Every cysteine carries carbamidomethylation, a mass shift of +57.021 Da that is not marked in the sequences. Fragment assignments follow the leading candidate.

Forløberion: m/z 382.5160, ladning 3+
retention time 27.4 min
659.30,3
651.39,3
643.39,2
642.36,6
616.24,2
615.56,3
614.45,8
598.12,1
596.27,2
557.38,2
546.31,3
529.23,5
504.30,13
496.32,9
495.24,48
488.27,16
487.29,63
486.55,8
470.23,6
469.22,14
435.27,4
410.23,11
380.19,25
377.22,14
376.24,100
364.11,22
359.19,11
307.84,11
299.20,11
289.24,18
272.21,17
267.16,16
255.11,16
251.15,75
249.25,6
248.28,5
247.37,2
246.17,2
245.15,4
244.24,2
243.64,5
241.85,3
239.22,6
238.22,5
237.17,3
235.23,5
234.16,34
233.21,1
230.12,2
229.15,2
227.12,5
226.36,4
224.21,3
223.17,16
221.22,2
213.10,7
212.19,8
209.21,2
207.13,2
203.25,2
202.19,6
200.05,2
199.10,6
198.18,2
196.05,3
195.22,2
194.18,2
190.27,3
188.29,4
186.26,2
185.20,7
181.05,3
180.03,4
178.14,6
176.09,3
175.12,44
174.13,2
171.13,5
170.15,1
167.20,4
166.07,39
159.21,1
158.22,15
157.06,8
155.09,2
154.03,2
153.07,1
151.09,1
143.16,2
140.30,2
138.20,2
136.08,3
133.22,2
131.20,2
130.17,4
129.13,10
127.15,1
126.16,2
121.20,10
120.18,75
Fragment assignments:
376.24	y_3
251.15	b_2
120.18	imm. F
495.24	b_4
175.12	y_1
380.19	b_3
289.24	y_2
272.21	y_2-NH3
223.17	a_2
377.22	y_3 13C
504.30	y_4
359.19	y_3-NH3
496.32	b_4 13C
642.36	b_5
651.39	y_5
643.39	b_5 13C
ID: IHEDFQSNR [99%]
Mods: none
Chemical formula: C48H72N16O17
Monoisotopic mass: 1144.5261 Da
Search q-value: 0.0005

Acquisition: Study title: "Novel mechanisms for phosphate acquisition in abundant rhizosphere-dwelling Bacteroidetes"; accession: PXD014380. The origin of the sample is Flavobacterium sp. 316. Cultures in Minimal A medium (glucose) with 1.4 mM or 50 µM KH2PO4, harvested mid-exponential (~18 h); tryptic peptides, nanoLC reversed phase C18 (PepMap), Orbitrap Fusion, HCD with ion trap MS2, label-free quantification (MaxQuant). Sample details: strain: DSM2064 (UW101); treatment: phosphate replete; dose: 1.4 mM KH2PO4; medium: Minimal A medium with glucose. Cleaved with trypsin. Instrument | Orbitrap Fusion ETD. Fragment m/z values are accurate only to about 0.5.